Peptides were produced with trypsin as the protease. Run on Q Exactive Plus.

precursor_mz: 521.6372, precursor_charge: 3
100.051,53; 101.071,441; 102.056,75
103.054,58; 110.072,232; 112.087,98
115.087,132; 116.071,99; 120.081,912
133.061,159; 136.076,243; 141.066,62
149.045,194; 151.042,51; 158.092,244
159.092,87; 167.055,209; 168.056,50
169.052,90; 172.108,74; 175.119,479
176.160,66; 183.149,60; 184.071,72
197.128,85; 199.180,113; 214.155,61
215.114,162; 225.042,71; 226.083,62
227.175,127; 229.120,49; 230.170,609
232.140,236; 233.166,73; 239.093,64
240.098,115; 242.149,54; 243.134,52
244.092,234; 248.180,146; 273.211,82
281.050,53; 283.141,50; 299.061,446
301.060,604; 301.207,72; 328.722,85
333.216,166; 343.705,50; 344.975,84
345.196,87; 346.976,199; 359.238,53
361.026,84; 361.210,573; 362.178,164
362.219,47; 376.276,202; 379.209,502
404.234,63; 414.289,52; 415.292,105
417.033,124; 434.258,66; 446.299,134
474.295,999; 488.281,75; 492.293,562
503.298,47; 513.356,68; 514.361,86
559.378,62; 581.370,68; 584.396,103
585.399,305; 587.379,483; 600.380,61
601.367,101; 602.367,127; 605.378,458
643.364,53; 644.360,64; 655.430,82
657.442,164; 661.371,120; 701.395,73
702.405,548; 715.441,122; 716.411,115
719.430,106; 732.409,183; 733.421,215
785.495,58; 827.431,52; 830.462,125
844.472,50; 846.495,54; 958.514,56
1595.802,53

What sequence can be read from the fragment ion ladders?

The precursor has m/z 521.6372 and charge 3+, which gives a neutral mass of 1561.890 Da.

y fragments, read from the C-terminus, starting with one water and one proton (19.018):
y1 175.119: +156.101 = R
y2 232.140: +57.021 = G
y3 379.209: +147.069 = F
y4 492.293: +113.084 = L/I
y5 605.378: +113.085 = L/I
Subtracting the last y ion from MH+: 957.52 = unidentified residues

From the N-terminus, the b series, with one proton (1.007) as its origin:
b1 361.210: +360.203 = M with the terminal +229.16
b2 474.295: +113.085 = L/I
b3 587.379: +113.084 = L/I
b4 702.405: +115.026 = D
b5 830.462: +128.057 = Q
b6 958.514: +128.052 = Q

The matched peptide is [TMT6plex]-MLLDQQLLFGR, calculated mass 1561.885 Da. The masses do not tell L from I, so that choice is not read from the ladders.

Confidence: almost certain, 99%
Fragment annotation:
ion	m/z
y1	175.119
y2	232.140
y3	379.209
y4	492.293
y5	605.378
b1	361.210
b2	474.295
b3	587.379
b4	702.405
b5	830.462
b6	958.514
y1-NH3	158.092
y2-NH3	215.114
y3-NH3	362.178
y6-NH3	716.411
y7-NH3	844.472
a1	333.216
a2	446.299
a3	559.378
internal-LL-CO	199.180
internal-QL-CO	214.155
internal-LL	227.175
internal-LD	229.120
internal-QL	242.149
internal-DQ	244.092
Imm-Q	101.071
Imm-R-NH3	112.087
Imm-F	120.081
tag ion	230.170